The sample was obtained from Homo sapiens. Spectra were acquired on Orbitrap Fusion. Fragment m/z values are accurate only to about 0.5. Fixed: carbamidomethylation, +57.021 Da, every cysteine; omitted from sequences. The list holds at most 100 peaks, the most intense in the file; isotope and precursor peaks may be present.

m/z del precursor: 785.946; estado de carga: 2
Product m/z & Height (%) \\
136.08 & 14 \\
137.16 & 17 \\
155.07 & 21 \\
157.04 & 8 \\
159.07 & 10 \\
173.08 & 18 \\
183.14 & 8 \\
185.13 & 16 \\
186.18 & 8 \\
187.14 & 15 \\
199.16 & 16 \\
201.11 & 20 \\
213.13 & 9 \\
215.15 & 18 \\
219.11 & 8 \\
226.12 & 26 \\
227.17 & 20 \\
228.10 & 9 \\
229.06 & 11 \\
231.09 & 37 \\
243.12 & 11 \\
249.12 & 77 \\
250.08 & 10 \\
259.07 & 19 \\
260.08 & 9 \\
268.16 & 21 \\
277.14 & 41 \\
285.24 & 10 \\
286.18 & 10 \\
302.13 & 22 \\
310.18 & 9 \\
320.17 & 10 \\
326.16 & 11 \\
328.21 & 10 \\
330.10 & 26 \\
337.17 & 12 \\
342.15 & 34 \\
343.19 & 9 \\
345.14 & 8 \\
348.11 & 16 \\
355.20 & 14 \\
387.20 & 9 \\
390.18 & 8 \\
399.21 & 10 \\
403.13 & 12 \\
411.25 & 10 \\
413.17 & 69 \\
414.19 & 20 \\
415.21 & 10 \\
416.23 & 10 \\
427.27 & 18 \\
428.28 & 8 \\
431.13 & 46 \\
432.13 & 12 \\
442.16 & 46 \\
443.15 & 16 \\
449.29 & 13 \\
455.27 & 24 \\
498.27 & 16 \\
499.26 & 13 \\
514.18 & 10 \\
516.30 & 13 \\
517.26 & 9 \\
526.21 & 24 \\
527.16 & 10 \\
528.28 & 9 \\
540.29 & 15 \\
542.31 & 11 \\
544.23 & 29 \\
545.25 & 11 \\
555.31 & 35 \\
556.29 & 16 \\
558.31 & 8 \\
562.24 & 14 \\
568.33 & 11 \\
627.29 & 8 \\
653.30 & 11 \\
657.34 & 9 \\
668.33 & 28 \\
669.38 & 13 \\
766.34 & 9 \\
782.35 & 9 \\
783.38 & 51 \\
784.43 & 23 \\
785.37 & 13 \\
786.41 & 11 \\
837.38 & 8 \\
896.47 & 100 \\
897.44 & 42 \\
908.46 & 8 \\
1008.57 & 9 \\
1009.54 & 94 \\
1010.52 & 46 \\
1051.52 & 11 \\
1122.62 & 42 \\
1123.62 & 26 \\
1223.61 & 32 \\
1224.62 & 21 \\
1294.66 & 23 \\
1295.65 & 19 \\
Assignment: EFATLIIDILSEAK[Label:13C(6)15N(2)] (confidence 99%)
Modifications: a heavy SILAC label on K14
Intensity explained: 54%
Backbone bonds with an ion: 12 of 13
From protein: ARF GTPase-activating protein GIT1 (GIT1, Q9Y2X7)
Annotation: y1 at 155.07; y2 at 226.12; y3 at 355.20; y4 at 442.16; y5 at 555.31; y6 at 668.33; y7 at 783.38; y8 at 896.47; y9 at 1009.54; y10 at 1122.62; y11 at 1223.61; y12 at 1294.66; b2 at 277.14; b3 at 348.11; b5 at 562.24; y3-H2O at 337.17; y7-NH3 at 766.34; b2-H2O at 259.07; b3-H2O at 330.10; b4-H2O at 431.13; b5-H2O at 544.23; b6-H2O at 657.34; a2 at 249.12; a3 at 320.17; b4-H2O M+1 at 432.13; y4 M+1 at 443.15; b5-H2O M+1 at 545.25; y5 M+1 at 556.29; y6 M+1 at 669.38; y7 M+1 at 784.43; y8 M+1 at 897.44; y9 M+1 at 1010.52; y10 M+1 at 1123.62; y11 M+1 at 1224.62; y12 M+1 at 1295.65